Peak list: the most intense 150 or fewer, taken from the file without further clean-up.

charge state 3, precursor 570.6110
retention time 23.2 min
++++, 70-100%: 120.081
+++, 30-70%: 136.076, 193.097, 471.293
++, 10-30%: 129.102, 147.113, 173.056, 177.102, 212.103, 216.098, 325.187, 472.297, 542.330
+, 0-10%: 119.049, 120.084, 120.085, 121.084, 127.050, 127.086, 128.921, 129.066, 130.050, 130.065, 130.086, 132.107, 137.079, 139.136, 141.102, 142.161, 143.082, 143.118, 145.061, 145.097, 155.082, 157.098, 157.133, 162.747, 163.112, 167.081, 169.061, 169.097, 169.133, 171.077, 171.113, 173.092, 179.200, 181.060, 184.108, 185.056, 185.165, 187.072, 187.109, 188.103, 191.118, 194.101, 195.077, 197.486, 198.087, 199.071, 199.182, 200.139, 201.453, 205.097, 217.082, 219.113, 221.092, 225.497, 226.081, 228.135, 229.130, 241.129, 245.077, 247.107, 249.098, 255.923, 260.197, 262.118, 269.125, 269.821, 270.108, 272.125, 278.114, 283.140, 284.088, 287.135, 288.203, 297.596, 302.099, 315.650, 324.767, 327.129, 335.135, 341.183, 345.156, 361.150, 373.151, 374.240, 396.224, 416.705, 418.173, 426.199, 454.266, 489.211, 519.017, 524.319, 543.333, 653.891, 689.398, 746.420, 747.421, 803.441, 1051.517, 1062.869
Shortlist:
* GYNTAVGDEGGFAPNLK: 99%
Modified residues: none; Share of listed intensity explained: 86%; Bonds covered: 10 of 16; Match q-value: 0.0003
Ion assignments: 147.113 y1; 260.197 y2; 374.240 y3; 471.293 y4; 542.330 y5; 689.398 y6; 746.420 y7; 803.441 y8; 221.092 b2; 335.135 b3; 129.102 y1-H2O; 130.086 y1-NH3; 454.266 y4-NH3; 418.173 b4-H2O; 489.211 b5-H2O; 193.097 a2; 141.102 internal AP-CO; 143.118 internal AV-CO; 145.061 internal GD-CO; 145.097 internal TA-CO; 155.082 internal TA-H2O; 157.098 internal VG; 169.061 internal EG-H2O; 169.097 internal AP; 171.113 internal AV; 173.056 internal GD; 173.092 internal TA; 177.102 internal GF-CO; 184.108 internal PN-CO; 187.072 internal EG; 188.103 internal NT-CO; 191.118 internal FA-CO; 198.087 internal NT-H2O; 200.139 internal NL-CO; 205.097 internal GF; 212.103 internal PN; 216.098 internal NT; 217.082 internal DE-CO; 219.113 internal FA; 228.135 internal NL; 245.077 internal DE; 262.118 internal GGF; 269.125 internal NTA-H2O; 272.125 internal VGD; 278.114 internal YN; 283.140 internal APN; 284.088 internal GDE-H2O; 287.135 internal NTA; 302.099 internal GDE; 325.187 internal PNL; 396.224 internal APNL; 120.081 Imm-F; 136.076 Imm-Y; 121.084 Imm-F isotope; 137.079 Imm-Y isotope; 194.101 a2 isotope; 472.297 y4 isotope; 543.333 y5 isotope; 747.421 y7 isotope

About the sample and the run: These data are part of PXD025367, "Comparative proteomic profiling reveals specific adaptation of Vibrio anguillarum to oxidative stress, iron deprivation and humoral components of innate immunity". The sample comes from Vibrio anguillarum. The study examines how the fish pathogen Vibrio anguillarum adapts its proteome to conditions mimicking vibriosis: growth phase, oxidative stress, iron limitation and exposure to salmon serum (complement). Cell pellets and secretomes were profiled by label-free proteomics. Proteins were subjected to digestion with trypsin. Acquisition details: instrument Q Exactive, fragmentation HCD.